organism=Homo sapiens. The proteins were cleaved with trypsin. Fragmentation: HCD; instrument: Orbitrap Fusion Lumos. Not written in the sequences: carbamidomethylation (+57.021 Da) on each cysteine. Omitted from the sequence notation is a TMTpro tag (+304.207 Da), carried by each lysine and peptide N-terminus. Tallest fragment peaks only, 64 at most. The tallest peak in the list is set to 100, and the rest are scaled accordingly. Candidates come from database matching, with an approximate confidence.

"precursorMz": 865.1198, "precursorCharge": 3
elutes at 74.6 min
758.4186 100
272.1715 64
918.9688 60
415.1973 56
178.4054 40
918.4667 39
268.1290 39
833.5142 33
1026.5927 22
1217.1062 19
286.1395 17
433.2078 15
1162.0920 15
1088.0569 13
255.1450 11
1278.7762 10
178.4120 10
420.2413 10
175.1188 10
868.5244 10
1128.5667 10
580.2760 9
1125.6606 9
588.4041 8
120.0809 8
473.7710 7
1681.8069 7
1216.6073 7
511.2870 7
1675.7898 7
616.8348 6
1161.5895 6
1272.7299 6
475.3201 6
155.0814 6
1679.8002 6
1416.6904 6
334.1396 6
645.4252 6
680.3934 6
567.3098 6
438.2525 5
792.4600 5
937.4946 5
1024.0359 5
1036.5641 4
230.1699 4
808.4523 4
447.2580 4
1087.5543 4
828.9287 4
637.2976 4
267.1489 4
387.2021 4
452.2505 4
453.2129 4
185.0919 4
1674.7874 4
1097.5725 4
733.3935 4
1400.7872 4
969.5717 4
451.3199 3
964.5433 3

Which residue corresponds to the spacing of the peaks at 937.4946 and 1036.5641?
The distance between the peaks is 99.0695, which fits the residue mass of valine (V), 99.0684.

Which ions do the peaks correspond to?
mz,ion
120.0809,F immonium
175.1188,y1
255.1450,y2-NH3
272.1715,y2
420.2413,b1
567.3098,b2
680.3934,b3
733.3935,b9²⁺
758.4186,y6
808.4523,b4
828.9287,y14²⁺
918.4667,b13²⁺
918.9688,b13²⁺ 13C
937.4946,b5
1036.5641,b6
1087.5543,y18²⁺
1088.0569,b16-H2O²⁺
1128.5667,y10
1161.5895,b17²⁺
1162.0920,b17²⁺ 13C

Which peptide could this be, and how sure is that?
{"DFLQEVCLRPSADPIFEPR": "99%"}

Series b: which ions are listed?
b1, b2, b3, b4, b5, b6, b9, b13 and b17.

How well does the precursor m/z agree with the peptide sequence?
Calculation gives m/z 865.1183, hence an error of +1.7 ppm.

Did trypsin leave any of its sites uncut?
Missed sites: 0.

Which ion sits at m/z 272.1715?
Ion y2 is the peak at m/z 272.1715: the last 2 residues (PR), charge 1+.